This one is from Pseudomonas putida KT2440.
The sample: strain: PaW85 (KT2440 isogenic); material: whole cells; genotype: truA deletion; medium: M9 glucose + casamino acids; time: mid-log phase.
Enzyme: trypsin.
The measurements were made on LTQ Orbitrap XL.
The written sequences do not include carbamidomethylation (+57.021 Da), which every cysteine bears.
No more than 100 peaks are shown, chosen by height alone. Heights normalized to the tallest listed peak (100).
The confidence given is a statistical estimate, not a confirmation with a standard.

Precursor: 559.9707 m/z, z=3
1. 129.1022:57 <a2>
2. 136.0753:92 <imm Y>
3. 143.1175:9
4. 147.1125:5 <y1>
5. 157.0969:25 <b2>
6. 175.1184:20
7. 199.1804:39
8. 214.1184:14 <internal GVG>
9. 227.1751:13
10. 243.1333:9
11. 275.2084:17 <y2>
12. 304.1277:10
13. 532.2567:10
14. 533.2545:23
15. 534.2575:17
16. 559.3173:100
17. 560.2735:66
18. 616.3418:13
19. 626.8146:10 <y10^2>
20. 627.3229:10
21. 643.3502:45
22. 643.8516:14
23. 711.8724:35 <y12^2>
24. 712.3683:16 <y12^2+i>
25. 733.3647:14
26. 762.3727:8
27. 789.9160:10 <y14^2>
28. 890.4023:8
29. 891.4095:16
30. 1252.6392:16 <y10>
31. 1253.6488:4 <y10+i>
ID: VGVGLGTNYEQWVKK (fairly confident, 90%)
Molecular formula: C77H120N20O22; Calculated mass: 1676.8886 Da; Intensity explained: 40%; Bonds covered: 6 of 14; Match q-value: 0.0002; Protein: Periplasmic cystine-binding protein (fliY, Q88RA6); Residues: 151-165; Organism: Pseudomonas putida; Observed mass: 1676.890 Da; Order not fixed by the main ion series: G4-L5, G6-V13